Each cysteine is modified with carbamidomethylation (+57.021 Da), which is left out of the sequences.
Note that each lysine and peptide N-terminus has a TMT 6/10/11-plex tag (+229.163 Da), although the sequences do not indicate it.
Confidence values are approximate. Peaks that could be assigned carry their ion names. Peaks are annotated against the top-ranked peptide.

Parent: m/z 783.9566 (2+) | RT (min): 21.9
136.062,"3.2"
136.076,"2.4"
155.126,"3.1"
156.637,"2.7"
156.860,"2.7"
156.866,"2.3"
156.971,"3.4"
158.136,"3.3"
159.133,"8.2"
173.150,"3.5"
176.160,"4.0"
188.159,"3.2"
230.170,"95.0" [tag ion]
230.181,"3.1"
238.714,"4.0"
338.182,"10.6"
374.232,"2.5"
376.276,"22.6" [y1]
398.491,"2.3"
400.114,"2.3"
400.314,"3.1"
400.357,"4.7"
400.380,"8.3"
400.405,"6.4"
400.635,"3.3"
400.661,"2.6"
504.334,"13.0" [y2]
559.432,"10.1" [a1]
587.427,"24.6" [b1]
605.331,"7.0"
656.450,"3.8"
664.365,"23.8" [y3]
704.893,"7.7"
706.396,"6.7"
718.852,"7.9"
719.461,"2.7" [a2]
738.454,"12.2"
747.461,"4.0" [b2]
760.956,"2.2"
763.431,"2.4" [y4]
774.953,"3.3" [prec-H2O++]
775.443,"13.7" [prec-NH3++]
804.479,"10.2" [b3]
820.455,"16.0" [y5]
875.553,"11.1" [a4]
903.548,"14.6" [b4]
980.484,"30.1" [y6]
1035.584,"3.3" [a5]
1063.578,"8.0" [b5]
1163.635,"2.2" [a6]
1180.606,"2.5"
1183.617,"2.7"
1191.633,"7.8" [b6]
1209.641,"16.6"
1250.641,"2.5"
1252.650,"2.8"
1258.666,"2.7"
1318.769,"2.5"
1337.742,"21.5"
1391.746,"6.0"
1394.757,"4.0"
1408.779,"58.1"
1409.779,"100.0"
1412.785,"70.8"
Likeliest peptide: KCGVCQK - 99%
Mods: only the fixed ones
Chemical formula: C58[13C]12H122N15[15N]3O17S2
Monoisotopic mass: 1565.8990 Da
Precursor mass error: -0.3 ppm
Explained intensity: 42%
Cleavages seen: 6 of 6
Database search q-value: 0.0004
Measured neutral mass: 1565.899 Da
Order not fixed by the main ion series: none

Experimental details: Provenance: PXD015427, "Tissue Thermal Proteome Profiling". The analysed material came from Rattus norvegicus. Enzyme: trypsin. Peptides were fragmented with HCD and the spectra were recorded on Q Exactive.